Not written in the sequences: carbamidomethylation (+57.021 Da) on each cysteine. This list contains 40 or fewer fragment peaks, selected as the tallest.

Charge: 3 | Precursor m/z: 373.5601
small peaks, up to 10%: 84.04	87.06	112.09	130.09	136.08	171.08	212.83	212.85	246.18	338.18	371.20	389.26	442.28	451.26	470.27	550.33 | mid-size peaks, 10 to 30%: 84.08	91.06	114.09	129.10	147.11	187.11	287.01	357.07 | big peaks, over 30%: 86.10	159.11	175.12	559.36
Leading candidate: VRDVVVIYR
How sure: high
Mods: none
Molecular formula: C51H87N15O13
Monoisotopic mass: 1117.6608 Da
Explained intensity: 29%
Cleavages seen: 6 of 8
Measured neutral mass: 1117.658 Da
Peaks accounted for:
175.12,y1 +R
338.18,y2 +Y
451.26,y3 +I
550.33,y4 +V
371.20,b3 +VRD
470.27,b4 +V
442.28,a4
86.10,L/I immonium
112.09,R-NH3 immonium
136.08,Y immonium

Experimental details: The sample was prepared from Microbacterium sp. LEw-1055. The sample: strain: Viu22. Enzyme: trypsin. Mass spectrometer: Q Exactive HF.